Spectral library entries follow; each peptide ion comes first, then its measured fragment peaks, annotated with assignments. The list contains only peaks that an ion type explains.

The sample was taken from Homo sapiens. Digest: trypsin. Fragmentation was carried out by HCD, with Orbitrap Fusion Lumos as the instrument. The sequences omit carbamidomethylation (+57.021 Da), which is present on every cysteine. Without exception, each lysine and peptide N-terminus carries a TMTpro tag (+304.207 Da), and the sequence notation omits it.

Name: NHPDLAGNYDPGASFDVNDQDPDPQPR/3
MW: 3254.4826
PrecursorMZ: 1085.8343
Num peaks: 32
226.118 6 PQ internal
255.145 5 y(2)-17
272.171 12 y(2)
384.701 19 b(4)^2
419.258 9 b(1)
441.244 9 b(5)^2
476.762 11 b(6)^2
497.283 100 y(4)
528.321 11 a(2)
556.316 34 b(2)
562.294 12 b(8)^2
575.246 8 PGASFD internal
692.830 6 b(10)-17^2
693.330 6 b(10)-17^2 isotope
701.339 19 b(10)^2
701.841 21 b(10)^2 isotope
709.362 32 y(6)
768.396 9 b(4)
881.481 6 b(5)
952.448 5 y(8)
952.518 7 b(6)
1123.583 5 b(8)
1124.584 6 b(8) isotope
1181.518 10 y(10)
1280.586 6 y(11)
1281.590 6 y(11) isotope
1395.615 6 y(12)
1396.615 8 y(12) isotope
1401.672 21 b(10)
1402.675 22 b(10) isotope
1854.827 5 y(17)
1855.827 10 y(17) isotope
Estimated confidence: 99%

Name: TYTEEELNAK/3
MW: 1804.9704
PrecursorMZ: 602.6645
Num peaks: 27
136.076 5 Imm-Y
213.087 6 TE-18 internal
228.134 8 LN internal
231.097 10 TE internal
241.082 20 EE-18 internal
259.092 26 EE internal
305.214 11 intact tag
406.262 20 b(1)
451.320 81 y(1)
522.357 67 y(2)
551.315 5 b(2)-18
569.326 37 b(2)
619.374 36 y(3)-17
636.400 71 y(3)
652.363 21 b(3)-18
670.373 48 b(3)
732.457 12 y(4)-17
749.484 13 y(4)
771.420 8 a(4)
781.404 5 b(4)-18
799.416 86 b(4)
900.463 8 a(5)
928.457 70 b(5)
1029.505 12 a(6)
1039.489 9 b(6)-18
1057.499 100 b(6)
1170.584 5 b(7)
Estimated confidence: 99%

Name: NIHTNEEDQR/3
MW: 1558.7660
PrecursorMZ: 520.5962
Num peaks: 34
110.071 57 Imm-H
175.119 11 y(1)
239.114 3 HT internal
285.167 5 y(2)-18
286.151 7 y(2)-17
303.177 100 y(2)
335.204 15 b(3)^2
376.722 5 b(4)-18^2
385.728 8 b(4)^2
418.204 6 y(3)
419.257 46 b(1)
433.744 5 b(5)-18^2
442.749 4 b(5)^2
498.265 3 b(6)-18^2
504.346 19 a(2)
505.718 5 y(8)-18^2
507.270 4 b(6)^2
514.592 16 parent-18^3
514.723 3 y(8)^2
532.341 61 b(2)
547.247 7 y(4)
620.300 10 b(8)-18^2
629.305 11 b(8)^2
641.405 3 a(3)
658.279 3 y(5)-18
669.400 6 b(3)
676.289 10 y(5)
773.305 6 y(6)-17
790.331 27 y(6)
873.368 3 y(7)-18
874.357 3 y(7)-17
891.379 45 y(7)
1010.426 5 y(8)-18
1028.437 11 y(8)
Estimated confidence: 99%

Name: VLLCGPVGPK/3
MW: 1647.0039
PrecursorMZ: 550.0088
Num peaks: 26
155.082 12 GP internal
169.134 43 PV-28 internal
197.128 5 PV internal
254.150 7 GPV internal
274.690 32 y(2)^2
303.201 6 y(3)^2
305.214 8 intact tag
315.112 4 CGP internal
376.288 8 a(1)
401.262 8 y(5)^2
404.283 39 b(1)
451.320 51 y(1)
489.372 3 a(2)
517.367 80 b(2)
548.373 80 y(2)
587.384 4 y(3)-18
602.456 5 a(3)
605.395 90 y(3)
630.451 50 b(3)
704.463 15 y(4)
762.486 8 a(4)
790.481 33 b(4)
801.515 5 y(5)
847.503 100 b(5)
858.536 5 y(6)
1043.623 5 b(7)
Estimated confidence: 99%

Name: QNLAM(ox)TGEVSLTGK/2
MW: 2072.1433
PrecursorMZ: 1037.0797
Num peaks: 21
305.214 32 intact tag
433.273 79 b(1)
451.320 43 y(1)
508.341 100 y(2)
547.316 62 b(2)
609.389 76 y(3)
632.405 37 a(3)
660.400 69 b(3)
722.474 36 y(4)
731.436 89 b(4)
809.505 71 y(5)
814.474 24 b(5)-64
908.573 28 y(6)
1005.079 88 parent-64^2
1094.636 40 y(8)
1195.684 36 y(9)
1196.688 41 y(9) isotope
1200.654 25 b(9)-64
1201.658 31 b(9)-64 isotope
1349.759 26 y(11)-64
1350.759 35 y(11)-64 isotope
Estimated confidence: 99%